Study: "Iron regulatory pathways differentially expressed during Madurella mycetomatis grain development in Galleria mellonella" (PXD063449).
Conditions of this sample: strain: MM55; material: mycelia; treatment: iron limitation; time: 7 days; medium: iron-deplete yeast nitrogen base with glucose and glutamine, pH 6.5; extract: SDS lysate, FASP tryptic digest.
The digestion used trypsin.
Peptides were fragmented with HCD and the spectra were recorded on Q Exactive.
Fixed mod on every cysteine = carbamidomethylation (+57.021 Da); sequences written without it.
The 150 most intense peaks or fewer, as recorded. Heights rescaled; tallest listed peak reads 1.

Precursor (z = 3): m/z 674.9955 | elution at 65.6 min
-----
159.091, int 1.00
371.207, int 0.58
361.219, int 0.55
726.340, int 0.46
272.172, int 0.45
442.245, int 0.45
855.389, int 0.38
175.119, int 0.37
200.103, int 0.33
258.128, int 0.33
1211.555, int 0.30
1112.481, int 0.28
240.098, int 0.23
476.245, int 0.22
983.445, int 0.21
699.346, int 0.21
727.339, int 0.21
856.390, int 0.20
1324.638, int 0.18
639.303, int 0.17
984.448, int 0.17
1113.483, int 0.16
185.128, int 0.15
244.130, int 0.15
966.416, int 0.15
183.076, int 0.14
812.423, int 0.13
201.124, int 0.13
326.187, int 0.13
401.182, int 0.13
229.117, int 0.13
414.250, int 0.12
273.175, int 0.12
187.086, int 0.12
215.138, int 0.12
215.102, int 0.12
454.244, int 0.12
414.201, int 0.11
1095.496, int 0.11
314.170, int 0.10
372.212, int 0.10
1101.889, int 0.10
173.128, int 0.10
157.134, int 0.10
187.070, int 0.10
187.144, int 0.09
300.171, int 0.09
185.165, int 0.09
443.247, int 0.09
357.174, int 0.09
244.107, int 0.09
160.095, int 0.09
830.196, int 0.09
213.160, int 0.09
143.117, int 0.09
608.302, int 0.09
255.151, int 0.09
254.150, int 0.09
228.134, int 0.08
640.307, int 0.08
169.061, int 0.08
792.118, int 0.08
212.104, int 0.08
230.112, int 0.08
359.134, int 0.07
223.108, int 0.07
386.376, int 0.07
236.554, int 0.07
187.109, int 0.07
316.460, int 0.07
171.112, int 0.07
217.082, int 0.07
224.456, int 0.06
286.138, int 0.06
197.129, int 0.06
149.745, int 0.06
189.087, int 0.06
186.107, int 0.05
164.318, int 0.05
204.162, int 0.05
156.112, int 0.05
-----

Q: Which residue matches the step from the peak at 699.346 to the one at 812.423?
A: A gap of 113.077 fits leucine or isoleucine (L/I), residue mass 113.084.

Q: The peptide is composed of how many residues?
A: A total of 17 residues.

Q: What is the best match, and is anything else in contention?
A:
* AQVDVWIVEQESYDSVR (confidence 99%)

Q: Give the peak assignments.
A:
- 175.12: y1
- 361.22: y3
- 476.25: y4
- 639.30: y5
- 726.34: y6
- 855.39: y7
- 983.45: y8
- 1112.48: y9
- 1211.56: y10
- 1324.64: y11
- 200.10: b2
- 414.20: b4
- 699.35: b6
- 812.42: b7
- 230.11: y4-NH3(2+)
- 966.42: y8-NH3
- 183.08: b2-NH3
- 185.17: IV-CO internal
- 187.11: SV internal
- 189.09: ES-CO internal
- 201.12: VE-CO internal
- 213.16: IV internal
- 215.10: VD internal
- 217.08: ES internal
- 228.13: QV internal
- 229.12: VE internal
- 300.17: WI internal
- 314.17: VDV internal
- 357.17: VEQ internal
- 401.18: DVW internal
- 159.09: immonium W
- 160.10: immonium W isotope
- 640.31: y5 isotope
- 727.34: y6 isotope
- 856.39: y7 isotope
- 984.45: y8 isotope
- 1113.48: y9 isotope

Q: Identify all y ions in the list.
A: y1, y3, y4, y5, y6, y7, y8, y9, y10 and y11.